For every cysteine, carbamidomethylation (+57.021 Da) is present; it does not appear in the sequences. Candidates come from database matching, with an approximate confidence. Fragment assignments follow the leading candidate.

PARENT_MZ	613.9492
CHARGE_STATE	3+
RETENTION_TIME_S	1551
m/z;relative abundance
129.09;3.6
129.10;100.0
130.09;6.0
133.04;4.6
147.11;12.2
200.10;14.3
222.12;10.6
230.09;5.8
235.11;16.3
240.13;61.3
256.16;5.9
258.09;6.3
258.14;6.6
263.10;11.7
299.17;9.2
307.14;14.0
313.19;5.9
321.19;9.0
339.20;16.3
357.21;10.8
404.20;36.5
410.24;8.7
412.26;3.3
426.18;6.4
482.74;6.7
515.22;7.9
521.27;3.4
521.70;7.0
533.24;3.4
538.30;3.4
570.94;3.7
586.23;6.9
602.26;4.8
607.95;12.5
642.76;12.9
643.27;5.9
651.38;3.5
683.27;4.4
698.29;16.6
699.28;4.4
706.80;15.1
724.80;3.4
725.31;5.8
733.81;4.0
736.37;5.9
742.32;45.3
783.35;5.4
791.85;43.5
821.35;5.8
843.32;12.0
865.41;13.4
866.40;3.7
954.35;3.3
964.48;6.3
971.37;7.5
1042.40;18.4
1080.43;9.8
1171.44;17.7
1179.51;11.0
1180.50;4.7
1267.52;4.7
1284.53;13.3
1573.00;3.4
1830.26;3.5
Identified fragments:
147.11 y1 +K
307.14 y2 +C
404.20 y3 +P
683.27 y5 +QE(+21.98)
843.32 y6 +C
971.37 y7 +Q
1042.40 y8 +A
521.70 y8(2+)
1171.44 y9 +E
586.23 y9(2+)
1284.53 y10 +L
642.76 y10(2+)
706.80 y11(2+) +Q
742.32 y12(2+) +A
791.85 y13(2+) +V
258.14 b2 +EK
357.21 b3 +V
129.10 y1-H2O
130.09 y1-NH3
954.35 y7-NH3
1267.52 y10-NH3
698.29 y11-NH3(2+)
733.81 y12-NH3(2+)
783.35 y13-NH3(2+)
240.13 b2-H2O
339.20 b3-H2O
410.24 b4-H2O
538.30 b5-H2O
651.38 b6-H2O
607.95 p-H2O(3+)
200.10 internal-AQ
230.09 internal-PC-CO
258.09 internal-PC
299.17 internal-VAQ
313.19 internal-AQL
133.04 Imm-C(cam)
Sequence: EKVAQLEAQCQEPCK plus a sodium ion in place of a proton (+21.982 Da), site not determined
Confidence: 90%
Lower-ranked matches: none close
From protein: Fibrinogen gamma chain (FGG, P02679) | Neutral mass: 1838.826 Da

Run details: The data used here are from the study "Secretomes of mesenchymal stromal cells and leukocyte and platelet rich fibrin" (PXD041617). Sampled organism(s): Homo sapiens. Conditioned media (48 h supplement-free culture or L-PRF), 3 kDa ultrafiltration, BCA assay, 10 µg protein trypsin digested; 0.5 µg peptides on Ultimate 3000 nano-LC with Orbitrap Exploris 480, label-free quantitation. The proteins were cleaved with trypsin. Peptides were fragmented with HCD.